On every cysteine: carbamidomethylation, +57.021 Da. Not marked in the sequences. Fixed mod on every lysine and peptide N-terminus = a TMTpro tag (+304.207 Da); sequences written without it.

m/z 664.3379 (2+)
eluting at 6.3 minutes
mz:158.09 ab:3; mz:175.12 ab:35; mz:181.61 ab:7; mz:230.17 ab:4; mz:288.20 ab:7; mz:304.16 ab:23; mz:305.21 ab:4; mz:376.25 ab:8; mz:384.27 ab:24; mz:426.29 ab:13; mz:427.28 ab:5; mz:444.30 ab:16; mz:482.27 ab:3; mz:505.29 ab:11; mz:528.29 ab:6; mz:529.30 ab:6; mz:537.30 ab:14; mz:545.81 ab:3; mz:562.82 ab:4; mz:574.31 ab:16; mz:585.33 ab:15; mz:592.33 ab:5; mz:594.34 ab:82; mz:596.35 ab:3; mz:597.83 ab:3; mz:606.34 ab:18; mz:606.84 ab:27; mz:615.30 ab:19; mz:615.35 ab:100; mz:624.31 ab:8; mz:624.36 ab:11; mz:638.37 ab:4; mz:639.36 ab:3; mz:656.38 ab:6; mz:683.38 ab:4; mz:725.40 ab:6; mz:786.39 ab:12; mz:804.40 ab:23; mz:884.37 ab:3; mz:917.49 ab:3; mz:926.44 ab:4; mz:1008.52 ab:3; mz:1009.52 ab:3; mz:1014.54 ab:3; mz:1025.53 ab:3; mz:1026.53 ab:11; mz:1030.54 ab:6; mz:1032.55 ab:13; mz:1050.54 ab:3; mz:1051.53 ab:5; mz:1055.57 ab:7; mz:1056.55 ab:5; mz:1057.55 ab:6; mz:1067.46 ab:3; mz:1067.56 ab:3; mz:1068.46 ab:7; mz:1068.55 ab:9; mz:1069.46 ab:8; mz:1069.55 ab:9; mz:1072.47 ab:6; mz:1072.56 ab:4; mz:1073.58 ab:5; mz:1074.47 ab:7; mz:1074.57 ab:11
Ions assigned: y1+ 175.12, y3+ 444.30, y5+ 656.38, b1+ 376.25, b2+ 505.29, b5+ 884.37, y1-NH3+ 158.09, y3-H2O+ 426.29, y3-NH3+ 427.28, y5-H2O+ 638.37, y5-NH3+ 639.36, y6-H3PO4+ 725.40, b3-H3PO4+ 574.31, b5-H3PO4+ 786.39, b7-H3PO4+ 1055.57, b7-H3PO4++ 528.29, p-H3PO4++ 615.35, internal PDLR 482.27, intact tag 305.21
Possible peptides:
#1 AES(+79.97)PDLRR	0.99
Monoisotopic mass: 1326.6618 Da
Error: -0.4 ppm
Intensity explained: 37%
Bond coverage: 5 of 7
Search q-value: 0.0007
Protein match: Pre-mRNA 3'-end-processing factor FIP1 (FIP1L1, Q6UN15)
Order taken from the database: P4-D5, L6-R7

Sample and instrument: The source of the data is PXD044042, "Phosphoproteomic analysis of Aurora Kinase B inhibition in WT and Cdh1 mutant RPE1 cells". This sample is of Homo sapiens origin. The sample: strain: RPE1; material: cells; tmt mix: wild type and Cdh1 mutant, barasertib and untreated. Digestion protease: trypsin. For these measurements the instrument was Orbitrap Eclipse and fragmentation was done by HCD.